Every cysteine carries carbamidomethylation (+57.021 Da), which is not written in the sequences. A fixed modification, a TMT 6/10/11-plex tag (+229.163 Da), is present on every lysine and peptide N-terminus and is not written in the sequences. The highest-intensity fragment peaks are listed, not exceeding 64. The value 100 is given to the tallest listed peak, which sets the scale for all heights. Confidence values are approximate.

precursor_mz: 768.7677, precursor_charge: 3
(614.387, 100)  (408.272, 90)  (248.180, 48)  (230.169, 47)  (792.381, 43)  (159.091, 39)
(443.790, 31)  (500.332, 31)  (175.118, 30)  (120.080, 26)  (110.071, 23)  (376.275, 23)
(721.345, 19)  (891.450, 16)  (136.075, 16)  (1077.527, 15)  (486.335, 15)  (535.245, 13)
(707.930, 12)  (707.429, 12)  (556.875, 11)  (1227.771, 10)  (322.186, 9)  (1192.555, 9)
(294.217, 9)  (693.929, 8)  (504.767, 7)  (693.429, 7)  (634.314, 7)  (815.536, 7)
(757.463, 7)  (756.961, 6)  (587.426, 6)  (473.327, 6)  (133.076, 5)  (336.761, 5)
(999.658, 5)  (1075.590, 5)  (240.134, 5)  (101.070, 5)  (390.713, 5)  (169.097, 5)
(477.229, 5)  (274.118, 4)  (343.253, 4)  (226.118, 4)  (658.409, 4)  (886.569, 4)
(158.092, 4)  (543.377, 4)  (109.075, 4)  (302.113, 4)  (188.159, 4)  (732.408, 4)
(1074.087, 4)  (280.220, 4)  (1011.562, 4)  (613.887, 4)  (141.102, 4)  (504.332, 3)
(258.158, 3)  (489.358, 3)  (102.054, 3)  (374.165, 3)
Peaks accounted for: 175.118 -> y1 +R, 535.245 -> y5, 634.314 -> y6 +V, 721.345 -> y7 +S, 792.381 -> y8 +A, 891.450 -> y9 +V, 1077.527 -> y10 +W, 1192.555 -> y11 +D, 587.426 -> b1 +K, 294.217 -> b1^2+, 815.536 -> b3 +ID, 408.272 -> b3^2+, 886.569 -> b4 +A, 443.790 -> b4^2+, 999.658 -> b5 +L, 500.332 -> b5^2+, 556.875 -> b6^2+ +L, 1227.771 -> b7 +D, 614.387 -> b7^2+, 707.429 -> b8^2+ +W, 756.961 -> b9^2+ +V, 158.092 -> y1-NH3, 374.165 -> y3-NH3, 274.118 -> DW-CO internal, 302.113 -> DW internal, 102.054 -> immonium E, 159.091 -> immonium W, 230.169 -> intact tag, 707.930 -> b8^2+ isotope, 757.463 -> b9^2+ isotope
Best candidate: KIDALLDWVASVGSSER [near certain]
Molecular formula: C97[13C]8H172N24[15N]2O31
Calculated mass: 2303.2891 Da
Precursor mass error: -3.4 ppm
Measured neutral mass: 2303.281 Da
Residues whose order the peaks leave open: I2-D3, G13-E16

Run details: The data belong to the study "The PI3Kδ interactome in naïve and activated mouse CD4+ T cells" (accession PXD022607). Sampled organism(s): Mus musculus. Sample conditions: material: CD4+ T cell blasts; extract: streptavidin affinity purification; mixed: p110δ-AviTag vs control pull-down, unstimulated vs TCR-stimulated. Digestion was done with trypsin. Instrument: Q Exactive Plus, HCD.